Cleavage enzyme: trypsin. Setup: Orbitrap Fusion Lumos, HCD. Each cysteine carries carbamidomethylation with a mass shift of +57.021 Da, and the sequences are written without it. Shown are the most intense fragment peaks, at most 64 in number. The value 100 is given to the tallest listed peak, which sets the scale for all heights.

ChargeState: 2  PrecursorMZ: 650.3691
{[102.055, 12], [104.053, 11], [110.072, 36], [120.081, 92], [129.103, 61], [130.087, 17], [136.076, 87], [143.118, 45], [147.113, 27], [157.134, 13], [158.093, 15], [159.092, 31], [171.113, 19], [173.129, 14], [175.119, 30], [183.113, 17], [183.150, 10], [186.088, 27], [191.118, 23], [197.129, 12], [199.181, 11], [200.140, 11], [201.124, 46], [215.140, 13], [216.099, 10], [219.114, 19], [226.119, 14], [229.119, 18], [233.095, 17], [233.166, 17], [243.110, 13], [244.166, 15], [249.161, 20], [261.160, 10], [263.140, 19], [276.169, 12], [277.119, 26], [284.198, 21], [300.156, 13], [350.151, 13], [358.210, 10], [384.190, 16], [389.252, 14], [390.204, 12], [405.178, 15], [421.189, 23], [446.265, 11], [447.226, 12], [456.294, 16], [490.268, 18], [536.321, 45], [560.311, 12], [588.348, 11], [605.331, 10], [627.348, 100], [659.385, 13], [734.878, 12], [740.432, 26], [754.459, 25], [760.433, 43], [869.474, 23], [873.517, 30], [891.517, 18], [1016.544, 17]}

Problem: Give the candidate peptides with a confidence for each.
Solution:
- LGLFEIPATNPK	0.99

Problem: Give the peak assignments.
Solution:
y1	147.11
y2	244.17
y3	358.21
y6	627.35
y7	740.43
y8	869.47
y9	1016.54
b2	171.11
b3	284.20
b5	560.31
y1-H2O	129.10
y1-NH3	130.09
a2	143.12
internal-PATN	384.19
internal-LFE	390.20
internal-GLFE	447.23
imm E	102.06
imm F	120.08
Probably co-isolated: NAGWITAASALAR/2 at m/z 651.35, with y1 175.12, b2 186.09, b3 243.11, y6 588.35, y7 659.39, y8 760.43, y9 873.52